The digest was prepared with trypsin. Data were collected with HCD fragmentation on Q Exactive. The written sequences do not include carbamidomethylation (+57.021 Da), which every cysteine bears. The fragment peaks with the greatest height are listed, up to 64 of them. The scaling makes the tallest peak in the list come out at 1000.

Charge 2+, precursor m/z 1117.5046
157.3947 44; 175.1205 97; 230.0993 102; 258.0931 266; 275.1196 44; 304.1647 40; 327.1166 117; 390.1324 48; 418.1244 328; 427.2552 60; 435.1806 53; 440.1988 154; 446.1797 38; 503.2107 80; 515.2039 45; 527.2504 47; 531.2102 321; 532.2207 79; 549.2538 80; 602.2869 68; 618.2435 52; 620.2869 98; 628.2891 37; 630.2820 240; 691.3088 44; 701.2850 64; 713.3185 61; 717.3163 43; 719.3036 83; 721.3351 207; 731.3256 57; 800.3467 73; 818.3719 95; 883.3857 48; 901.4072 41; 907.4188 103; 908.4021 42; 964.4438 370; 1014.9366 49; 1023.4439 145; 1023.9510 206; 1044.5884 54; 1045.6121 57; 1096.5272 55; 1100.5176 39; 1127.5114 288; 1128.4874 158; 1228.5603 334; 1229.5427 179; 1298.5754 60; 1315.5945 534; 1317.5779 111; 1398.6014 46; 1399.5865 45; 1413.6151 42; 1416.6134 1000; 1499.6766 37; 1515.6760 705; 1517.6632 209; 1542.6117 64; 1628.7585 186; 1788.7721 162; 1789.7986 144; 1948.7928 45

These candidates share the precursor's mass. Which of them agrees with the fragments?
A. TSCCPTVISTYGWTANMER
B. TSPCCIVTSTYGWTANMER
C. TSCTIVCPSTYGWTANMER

B - TSPCCIVTSTYGWTANMER. Tally of matched b and y ions: 12 for A, 15 for B and 11 for C.

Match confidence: near certain
Labelled peaks:
175.1205 y1
230.0993 int(PC-CO)
258.0931 int(PC)
304.1647 y2
418.1244 int(PCC)
446.1797 b4
531.2102 int(PCCI)
532.2207 y4-NH3
549.2538 y4
602.2869 y5-H2O
620.2869 y5
630.2820 int(PCCIV)
701.2850 b6-H2O
719.3036 b6
721.3351 y6
731.3256 int(PCCIVT)
800.3467 b7-H2O
818.3719 b7
901.4072 b8-H2O
907.4188 y7
964.4438 y8
1014.9366 y17-NH3^2
1023.4439 y17^2
1023.9510 y17^2 13C
1127.5114 y9
1228.5603 y10
1298.5754 y11-NH3
1315.5945 y11
1398.6014 y12-H2O
1399.5865 y12-NH3
1416.6134 y12
1515.6760 y13
1628.7585 y14
1788.7721 y15